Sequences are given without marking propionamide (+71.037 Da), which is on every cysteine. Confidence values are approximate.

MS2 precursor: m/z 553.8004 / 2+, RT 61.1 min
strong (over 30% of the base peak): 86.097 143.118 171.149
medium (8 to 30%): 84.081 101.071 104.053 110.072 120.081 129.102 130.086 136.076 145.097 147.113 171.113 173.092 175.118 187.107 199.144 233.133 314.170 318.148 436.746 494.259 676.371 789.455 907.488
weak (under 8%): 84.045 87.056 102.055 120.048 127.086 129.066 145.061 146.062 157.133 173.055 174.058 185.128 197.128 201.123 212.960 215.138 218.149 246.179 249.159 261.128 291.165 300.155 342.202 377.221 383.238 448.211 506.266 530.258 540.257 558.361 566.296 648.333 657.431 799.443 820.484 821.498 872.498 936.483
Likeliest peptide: GLM(ox)IGIEMVK - secure, 99%
Chemical formula: C48H87N11O14S2
Precursor mass error: -1.2 ppm
Matched intensity: 47%
From protein: Alanine--glyoxylate aminotransferase 2, mitochondrial (AGXT2, Q17QF0)
Organism: Bos taurus
Measured neutral mass: 1105.586 Da
Order taken from the database: G1-L2, G5-I6
Fragment annotation:
imm L/I	86.10
a2	143.12
y6	676.37
y1-H2O	129.10
y1	147.11
b2	171.11
y7	789.46
b3	318.15
imm K-NH3	84.08
imm M	104.05
y1-NH3	130.09
imm E-H2O	84.05
imm E	102.06
y8	936.48
y3	377.22
y4	506.27
y2	246.18
int GIE	300.16

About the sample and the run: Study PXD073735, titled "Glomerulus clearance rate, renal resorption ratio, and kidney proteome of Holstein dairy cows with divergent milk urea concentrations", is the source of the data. Origin (species): Bos taurus. Proteins were proteolysed with trypsin. Instrument: Q Exactive HF.